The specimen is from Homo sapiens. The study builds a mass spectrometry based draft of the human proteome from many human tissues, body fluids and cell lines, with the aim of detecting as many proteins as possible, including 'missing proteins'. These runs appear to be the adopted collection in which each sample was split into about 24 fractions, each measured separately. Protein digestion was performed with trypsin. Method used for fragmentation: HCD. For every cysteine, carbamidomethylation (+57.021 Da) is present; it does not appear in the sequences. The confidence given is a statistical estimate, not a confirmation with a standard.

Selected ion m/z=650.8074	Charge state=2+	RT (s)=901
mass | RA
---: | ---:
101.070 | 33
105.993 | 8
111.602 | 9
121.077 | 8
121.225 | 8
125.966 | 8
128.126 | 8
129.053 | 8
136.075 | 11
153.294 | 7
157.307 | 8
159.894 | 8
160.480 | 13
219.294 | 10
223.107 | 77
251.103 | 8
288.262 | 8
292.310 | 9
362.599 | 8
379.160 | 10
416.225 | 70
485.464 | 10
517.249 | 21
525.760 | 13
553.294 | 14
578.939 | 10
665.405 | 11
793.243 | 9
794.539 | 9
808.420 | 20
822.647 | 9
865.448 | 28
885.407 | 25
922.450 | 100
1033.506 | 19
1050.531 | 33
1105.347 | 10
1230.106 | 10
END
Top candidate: SYQGGSAPHPSGR
Certainty: probable, 90%
PTMs: none
Elemental formula: C54H81N19O19
Theoretical neutral mass: 1299.5956 Da
Precursor mass error: +3.6 ppm
Bonds covered: 5 of 12
Organism: Homo sapiens
Order not shown by the fragments: S1-Y2, S6-P8, P10-R13
Assignments: 416.225 [y_4]; 553.294 [y_5]; 808.420 [y_8]; 922.450 [y_10]; 525.760 [y_11++]; 251.103 [b_2]; 379.160 [b_3]; 517.249 [y_11-NH3++]; 223.107 [a_2]; 101.070 [imm(Q)]; 136.075 [imm(Y)]